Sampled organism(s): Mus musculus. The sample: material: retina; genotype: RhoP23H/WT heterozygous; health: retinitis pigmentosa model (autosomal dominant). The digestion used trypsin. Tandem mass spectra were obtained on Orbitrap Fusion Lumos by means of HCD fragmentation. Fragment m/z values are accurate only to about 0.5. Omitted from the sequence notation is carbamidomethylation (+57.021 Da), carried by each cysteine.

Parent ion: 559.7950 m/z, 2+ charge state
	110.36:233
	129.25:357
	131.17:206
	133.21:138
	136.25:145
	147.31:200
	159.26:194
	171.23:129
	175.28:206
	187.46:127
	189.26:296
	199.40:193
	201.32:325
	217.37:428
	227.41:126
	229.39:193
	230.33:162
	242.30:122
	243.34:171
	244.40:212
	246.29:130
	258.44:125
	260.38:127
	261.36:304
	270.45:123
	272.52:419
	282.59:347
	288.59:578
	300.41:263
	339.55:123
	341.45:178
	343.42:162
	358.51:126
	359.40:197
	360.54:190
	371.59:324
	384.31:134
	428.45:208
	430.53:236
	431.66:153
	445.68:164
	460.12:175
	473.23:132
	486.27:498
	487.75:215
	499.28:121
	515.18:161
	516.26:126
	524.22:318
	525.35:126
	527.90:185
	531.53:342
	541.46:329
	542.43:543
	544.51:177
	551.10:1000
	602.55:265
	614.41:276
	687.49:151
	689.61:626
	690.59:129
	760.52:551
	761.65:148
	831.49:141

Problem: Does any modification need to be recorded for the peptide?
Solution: Modifications to report: none.

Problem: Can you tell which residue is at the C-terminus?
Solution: Residue: arginine (R).

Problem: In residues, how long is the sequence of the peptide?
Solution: It has 12 residues.

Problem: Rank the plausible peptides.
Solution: SEAAASATAALR - firm

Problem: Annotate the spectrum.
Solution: 175.28 = y1+ | 189.26 = a2+ | 199.40 = b2-H2O+ | 217.37 = b2+ | 260.38 = a3+ | 270.45 = y2-H2O+ or b3-H2O+ | 288.59 = y2+ or b3+ | 341.45 = b4-H2O+ or y3-H2O+ | 359.40 = b4+ or y3+ | 430.53 = y4+ or b5+ | 531.53 = y5+ | 551.10 = p-H2O++ | 602.55 = y6+ | 689.61 = y7+ | 690.59 = y7+ 13C | 760.52 = y8+ or b9+ | 831.49 = b10+ or y9+

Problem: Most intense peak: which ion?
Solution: m/z 551.10 represents p-H2O++, namely the whole peptide after loss of water.

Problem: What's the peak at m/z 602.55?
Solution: The ion y6+ gives the peak at m/z 602.55; it corresponds to the last 6 residues (ATAALR), charge 1+.

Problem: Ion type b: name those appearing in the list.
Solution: b2.